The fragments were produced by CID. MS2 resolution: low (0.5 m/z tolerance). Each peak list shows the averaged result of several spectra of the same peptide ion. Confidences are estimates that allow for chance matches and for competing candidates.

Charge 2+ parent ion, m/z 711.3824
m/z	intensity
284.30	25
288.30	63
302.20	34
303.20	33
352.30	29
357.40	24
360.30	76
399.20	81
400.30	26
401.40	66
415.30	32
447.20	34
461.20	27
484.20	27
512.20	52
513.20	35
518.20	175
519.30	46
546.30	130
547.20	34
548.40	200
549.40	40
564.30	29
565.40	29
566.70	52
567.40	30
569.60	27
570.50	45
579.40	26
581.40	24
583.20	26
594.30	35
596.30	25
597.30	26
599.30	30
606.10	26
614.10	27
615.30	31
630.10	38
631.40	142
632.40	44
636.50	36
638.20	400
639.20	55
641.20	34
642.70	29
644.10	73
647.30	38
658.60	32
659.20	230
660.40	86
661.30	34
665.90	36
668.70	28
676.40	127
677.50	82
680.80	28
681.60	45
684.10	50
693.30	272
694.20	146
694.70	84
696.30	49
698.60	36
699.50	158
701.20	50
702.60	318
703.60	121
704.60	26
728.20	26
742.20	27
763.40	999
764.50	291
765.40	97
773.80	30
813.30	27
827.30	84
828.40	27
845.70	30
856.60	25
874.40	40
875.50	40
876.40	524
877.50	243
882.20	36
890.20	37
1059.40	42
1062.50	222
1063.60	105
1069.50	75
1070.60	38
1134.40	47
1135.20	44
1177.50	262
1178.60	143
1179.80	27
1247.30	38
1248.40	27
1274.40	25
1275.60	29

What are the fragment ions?
548.40 -> y4, 676.40 -> y5 +Q, 763.40 -> y6 +S, 876.40 -> y7 +I, 1062.50 -> y8 +W, 1177.50 -> y9 +D, 638.20 -> y10^2 +P, 546.30 -> b4, 659.20 -> b5 +I, 874.40 -> b7 +SQ, 1134.40 -> b9 +FL, 641.20 -> b5-H2O, 728.20 -> b6-H2O, 518.20 -> a4, 702.60 -> p-H2O^2, 547.20 -> b4 iso1, 549.40 -> y4 iso1, 764.50 -> y6 iso1, 877.50 -> y7 iso1, 1063.60 -> y8 iso1, 1178.60 -> y9 iso1

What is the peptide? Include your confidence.
FPDWISQFLLR
Conf.: 99%

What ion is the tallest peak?
For m/z 763.40, the assignment is y6: the last 6 residues (SQFLLR), charge 1+.

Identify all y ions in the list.
y4, y5, y6, y7, y8, y9 and y10.